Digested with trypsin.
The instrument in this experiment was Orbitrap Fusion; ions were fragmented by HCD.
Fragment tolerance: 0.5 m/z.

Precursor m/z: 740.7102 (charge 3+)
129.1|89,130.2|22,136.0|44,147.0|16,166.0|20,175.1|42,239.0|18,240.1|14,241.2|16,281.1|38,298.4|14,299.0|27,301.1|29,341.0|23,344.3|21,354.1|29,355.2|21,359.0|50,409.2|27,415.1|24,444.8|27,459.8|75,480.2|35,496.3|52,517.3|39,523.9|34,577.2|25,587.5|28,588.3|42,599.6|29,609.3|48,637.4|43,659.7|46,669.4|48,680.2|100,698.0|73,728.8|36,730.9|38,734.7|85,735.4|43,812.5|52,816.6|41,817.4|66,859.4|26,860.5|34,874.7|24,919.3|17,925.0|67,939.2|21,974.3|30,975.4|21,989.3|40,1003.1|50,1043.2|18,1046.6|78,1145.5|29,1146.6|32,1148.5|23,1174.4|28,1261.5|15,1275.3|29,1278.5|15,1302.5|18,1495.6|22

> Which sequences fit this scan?
KSGVTDHYALDDTHALHLAR, 99%

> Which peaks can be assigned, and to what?
ion	m/z
imm. Y	136.0
y1	175.1
b4-H2O	354.1
y7^2	409.2
b8^2	444.8
y8^2	459.8
b9^2	480.2
y4	496.3
y9^2	517.3
b6	588.3
y5	609.3
y6	680.2
y19^3	698.0
precursor-H2O^3	734.7
y14^2	816.6
y7	817.4
y15^2	874.7
y16^2	925.0
y17^2	974.3
y18^2	1003.1
y19^2	1046.6
y10	1148.5
y11	1261.5
b12	1302.5
y13	1495.6

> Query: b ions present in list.
b6, b8, b9 and b12.

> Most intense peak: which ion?
At m/z 680.2 the ion is y6, which denotes the last 6 residues (ALHLAR), charge 1+.